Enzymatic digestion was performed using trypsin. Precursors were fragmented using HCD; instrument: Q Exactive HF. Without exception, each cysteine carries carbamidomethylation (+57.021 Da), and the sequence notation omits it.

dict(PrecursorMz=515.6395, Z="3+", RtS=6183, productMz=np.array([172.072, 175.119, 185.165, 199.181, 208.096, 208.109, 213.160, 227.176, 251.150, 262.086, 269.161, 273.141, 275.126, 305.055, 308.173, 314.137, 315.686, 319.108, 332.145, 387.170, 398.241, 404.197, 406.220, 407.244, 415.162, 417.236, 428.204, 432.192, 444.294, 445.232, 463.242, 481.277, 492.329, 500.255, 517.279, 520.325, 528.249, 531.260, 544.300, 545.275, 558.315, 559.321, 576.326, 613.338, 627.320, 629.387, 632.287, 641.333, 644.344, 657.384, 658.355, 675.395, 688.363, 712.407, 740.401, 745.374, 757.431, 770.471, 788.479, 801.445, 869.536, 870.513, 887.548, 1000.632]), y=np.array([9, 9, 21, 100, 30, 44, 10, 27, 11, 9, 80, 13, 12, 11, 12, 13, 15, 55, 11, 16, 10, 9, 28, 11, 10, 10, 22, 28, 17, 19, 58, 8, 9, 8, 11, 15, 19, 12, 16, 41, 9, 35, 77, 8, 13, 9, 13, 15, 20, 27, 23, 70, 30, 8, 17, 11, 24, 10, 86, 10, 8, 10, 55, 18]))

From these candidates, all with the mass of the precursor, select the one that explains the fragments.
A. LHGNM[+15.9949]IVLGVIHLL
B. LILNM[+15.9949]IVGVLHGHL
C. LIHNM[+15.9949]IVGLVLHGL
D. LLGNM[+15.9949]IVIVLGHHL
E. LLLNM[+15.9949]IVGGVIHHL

D
Ion matches (b and y): 2 for A, 6 for B, 1 for C, 14 for D and 5 for E.

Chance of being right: 99%
Annotated peaks: 172.072 int(GN), 185.165 int(IV-CO), 199.181 a(2), 213.160 int(IV), 227.176 b(2), 251.150 y(2)-H2O, 262.086 int(NM[+15.9949]), 269.161 y(2), 275.126 int(HH), 308.173 int(LGH), 319.108 int(GNM[+15.9949]), 332.145 int(GHH), 398.241 b(4), 406.220 y(3), 407.244 int(VLGH), 432.192 int(LGNM[+15.9949]), 445.232 y(4)-H2O, 463.242 y(4), 481.277 b(5)-CH4SO, 517.279 a(5), 528.249 b(5)-NH3, 545.275 b(5), 576.326 y(5), 641.333 b(6)-NH3, 658.355 b(6), 675.395 y(6), 740.401 b(7)-NH3, 757.431 b(7), 788.479 y(7), 870.513 b(8), 887.548 y(8), 1000.632 y(9)